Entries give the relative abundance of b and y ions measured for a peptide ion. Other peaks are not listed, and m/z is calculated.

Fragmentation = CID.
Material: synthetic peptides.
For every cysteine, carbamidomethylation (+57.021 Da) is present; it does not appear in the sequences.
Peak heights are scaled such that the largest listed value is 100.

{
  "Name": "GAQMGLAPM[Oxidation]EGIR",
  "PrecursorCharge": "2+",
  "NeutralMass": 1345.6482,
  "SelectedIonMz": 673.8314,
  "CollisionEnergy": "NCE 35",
  "masses": [257.1244, 345.2245, 388.1649, 445.1864, 474.2671, 545.7728, 558.2704, 609.8021, 621.3025, 629.3076, 645.3207, 718.3552, 726.3604, 789.3923, 873.3958, 902.4764, 959.4979, 1002.4383, 1090.5383, 1172.5438],
  "heights": [4, 2, 4, 5, 3, 2, 31, 14, 2, 59, 4, 100, 1, 65, 2, 14, 24, 2, 9, 7],
  "ion": ["b3", "y3", "b4", "b5", "y4", "y10++", "b6", "y11++", "y5", "b7", "y12++", "y6", "b8", "y7", "b9", "y8", "y9", "b10", "y10", "b12"]
}

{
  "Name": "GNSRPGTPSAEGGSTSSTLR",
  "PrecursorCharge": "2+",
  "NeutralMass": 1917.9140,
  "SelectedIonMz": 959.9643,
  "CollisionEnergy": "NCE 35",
  "masses": [415.2048, 476.2827, 527.7493, 533.2622, 556.2599, 563.3148, 569.2791, 576.7782, 584.7707, 625.3046, 628.2867, 664.3624, 670.3267, 675.8284, 704.3392, 722.3266, 751.3945, 752.8655, 765.8426, 767.3795, 830.9161, 854.4115, 865.4374, 872.9084, 874.4321, 925.4486, 994.4800, 1054.4912, 1065.5171, 1111.5127, 1152.5491, 1168.5342, 1249.6019, 1255.5662, 1350.6495, 1407.6710, 1443.6459, 1504.7238, 1530.6779, 1631.7256, 1744.8097],
  "heights": [24, 4, 3, 3, 1, 4, 6, 1, 1, 18, 6, 4, 10, 4, 3, 3, 4, 18, 4, 3, 12, 10, 100, 3, 13, 15, 13, 70, 9, 4, 7, 6, 79, 10, 4, 4, 12, 79, 7, 3, 22],
  "ion": ["b4", "y4", "b11++", "y11++", "b12++", "y5", "b6", "y12++", "b13++", "y13++", "b14++", "y6", "b7", "y14++", "y15++", "b16++", "y7", "y16++", "b17++", "b8", "y17++", "b9", "y9", "b19++", "y18++", "b10", "y10", "b11", "y11", "b12", "y12", "b13", "y13", "b14", "y14", "y15", "b16", "y16", "b17", "b18", "b19"]
}

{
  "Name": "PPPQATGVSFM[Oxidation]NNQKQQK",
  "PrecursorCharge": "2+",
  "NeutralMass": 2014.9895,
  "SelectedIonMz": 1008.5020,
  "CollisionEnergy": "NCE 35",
  "masses": [403.2299, 420.2242, 491.2613, 531.3250, 591.2902, 592.3090, 649.3304, 659.3835, 712.8512, 748.3988, 773.4265, 798.8936, 807.3907, 835.4308, 862.9229, 871.4200, 887.4694, 911.4492, 935.4492, 959.9756, 982.4993, 1034.5048, 1129.5347, 1181.5731, 1243.5776, 1268.6052, 1357.6205, 1367.6736, 1424.6951, 1485.6791, 1525.7428, 1596.7799, 1613.7740, 1724.8385, 1741.8326, 1821.8912],
  "heights": [5, 11, 9, 5, 2, 6, 4, 6, 2, 26, 8, 5, 2, 5, 4, 20, 12, 92, 9, 100, 7, 6, 3, 6, 7, 27, 6, 5, 14, 6, 6, 5, 13, 1, 3, 10],
  "ion": ["y3", "b4", "b5", "y4", "y9++", "b6", "b7", "y5", "y12++", "b8", "y6", "y14++", "b15++", "b9", "y15++", "b16++", "y7", "y16++", "b17++", "y17++", "b10", "y8", "b11", "y9", "b12", "y10", "b13", "y11", "y12", "b14", "y13", "y14", "b15", "y15", "b16", "y16"]
}

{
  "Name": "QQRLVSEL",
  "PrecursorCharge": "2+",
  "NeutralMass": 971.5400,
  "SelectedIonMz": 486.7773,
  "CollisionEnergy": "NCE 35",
  "masses": [257.1244, 261.1445, 313.1927, 348.1765, 356.7086, 358.7187, 413.2256, 421.2299, 447.2449, 526.3096, 560.3290, 625.3780, 712.4100, 716.4301, 841.4526],
  "heights": [6, 13, 4, 65, 8, 4, 38, 100, 12, 9, 4, 58, 21, 17, 21],
  "ion": ["b2", "y2", "b5++", "y3", "b6++", "y6++", "b3", "b7++", "y4", "b4", "y5", "b5", "b6", "y6", "b7"]
}

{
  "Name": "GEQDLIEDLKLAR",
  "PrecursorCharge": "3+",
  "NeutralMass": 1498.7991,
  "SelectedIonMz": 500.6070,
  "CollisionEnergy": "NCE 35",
  "masses": [187.0713, 300.7132, 315.1299, 358.2267, 359.2401, 422.7480, 430.1569, 479.2900, 535.8320, 543.2409, 593.3455, 656.3250, 657.3748],
  "heights": [9, 5, 3, 4, 2, 11, 2, 18, 12, 5, 51, 2, 100],
  "ion": ["b2", "y5++", "b3", "y6++", "y3", "y7++", "b4", "y8++", "y9++", "b5", "y10++", "b6", "y11++"]
}

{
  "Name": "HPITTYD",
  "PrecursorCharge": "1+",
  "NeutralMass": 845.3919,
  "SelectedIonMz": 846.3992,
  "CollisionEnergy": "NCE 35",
  "masses": [235.1190, 297.1081, 348.2030, 398.1558, 449.2507, 499.2035, 550.2984, 612.2875, 709.3403, 713.3617],
  "heights": [1, 6, 19, 12, 8, 6, 15, 68, 100, 65],
  "ion": ["b2", "y2", "b3", "y3", "b4", "y4", "b5", "y5", "y6", "b6"]
}

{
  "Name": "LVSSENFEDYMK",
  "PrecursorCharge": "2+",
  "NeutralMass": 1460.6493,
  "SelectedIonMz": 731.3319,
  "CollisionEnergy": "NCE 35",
  "masses": [213.1598, 278.1533, 300.1918, 441.2166, 516.2664, 556.2435, 625.2557, 630.3093, 674.7899, 685.2861, 777.3777, 832.3546, 906.4203, 946.3975, 1021.4473, 1075.4401, 1162.4722, 1184.5106, 1249.5042, 1315.5511],
  "heights": [4, 2, 2, 7, 4, 10, 28, 3, 3, 12, 2, 9, 3, 23, 5, 9, 15, 3, 100, 4],
  "ion": ["b2", "y2", "b3", "y3", "b5", "y4", "y10++", "b6", "y11++", "y5", "b7", "y6", "b8", "y7", "b9", "y8", "y9", "b10", "y10", "b11"]
}

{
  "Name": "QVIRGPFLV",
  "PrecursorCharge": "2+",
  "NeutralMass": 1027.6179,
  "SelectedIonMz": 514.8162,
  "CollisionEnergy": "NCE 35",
  "masses": [228.1343, 231.1703, 341.2183, 378.2387, 399.7347, 401.2527, 456.2767, 475.2915, 497.3195, 532.3130, 554.3409, 688.4141, 798.4621, 801.4981, 911.5461],
  "heights": [10, 18, 4, 1, 14, 5, 100, 5, 26, 10, 2, 20, 18, 30, 5],
  "ion": ["b2", "y2", "b3", "y3", "b7++", "y7++", "b8++", "y4", "b4", "y5", "b5", "y6", "b7", "y7", "b8"]
}